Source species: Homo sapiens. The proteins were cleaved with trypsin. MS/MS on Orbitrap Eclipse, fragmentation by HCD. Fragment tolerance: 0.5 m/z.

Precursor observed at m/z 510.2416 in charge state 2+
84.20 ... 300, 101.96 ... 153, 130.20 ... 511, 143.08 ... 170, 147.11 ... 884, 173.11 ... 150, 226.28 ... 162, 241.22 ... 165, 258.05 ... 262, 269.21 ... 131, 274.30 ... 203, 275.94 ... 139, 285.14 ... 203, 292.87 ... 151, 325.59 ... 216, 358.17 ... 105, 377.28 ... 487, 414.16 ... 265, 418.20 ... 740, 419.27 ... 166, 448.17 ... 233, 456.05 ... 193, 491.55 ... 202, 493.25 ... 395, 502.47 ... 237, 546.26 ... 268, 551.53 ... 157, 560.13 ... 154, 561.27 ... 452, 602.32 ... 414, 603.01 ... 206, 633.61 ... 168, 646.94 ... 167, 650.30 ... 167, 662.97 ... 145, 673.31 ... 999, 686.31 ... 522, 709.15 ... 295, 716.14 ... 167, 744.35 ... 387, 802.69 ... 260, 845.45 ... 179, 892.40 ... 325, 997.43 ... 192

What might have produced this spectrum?
#1 SNREDAAEK: very strong

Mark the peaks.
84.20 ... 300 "?", 101.96 ... 153 "?", 130.20 ... 511 "?", 143.08 ... 170 "?", 147.11 ... 884 "y1", 173.11 ... 150 "?", 226.28 ... 162 "?", 241.22 ... 165 "?", 258.05 ... 262 "?", 269.21 ... 131 "?", 274.30 ... 203 "?", 275.94 ... 139 "?", 285.14 ... 203 "?", 292.87 ... 151 "?", 325.59 ... 216 "?", 358.17 ... 105 "b3", 377.28 ... 487 "?", 414.16 ... 265 "?", 418.20 ... 740 "y4", 419.27 ... 166 "y4 M+1", 448.17 ... 233 "?", 456.05 ... 193 "?", 491.55 ... 202 "?", 493.25 ... 395 "?", 502.47 ... 237 "?", 546.26 ... 268 "?", 551.53 ... 157 "?", 560.13 ... 154 "?", 561.27 ... 452 "?", 602.32 ... 414 "b5", 603.01 ... 206 "?", 633.61 ... 168 "?", 646.94 ... 167 "?", 650.30 ... 167 "?", 662.97 ... 145 "?", 673.31 ... 999 "b6", 686.31 ... 522 "?", 709.15 ... 295 "?", 716.14 ... 167 "?", 744.35 ... 387 "b7", 802.69 ... 260 "?", 845.45 ... 179 "?", 892.40 ... 325 "?", 997.43 ... 192 "?"

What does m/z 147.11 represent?
The ion y1 gives the peak at m/z 147.11; it corresponds to the last residue (K), charge 1+.

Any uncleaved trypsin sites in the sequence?
Count: 1. Location: after R3.

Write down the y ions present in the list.
y1 and y4.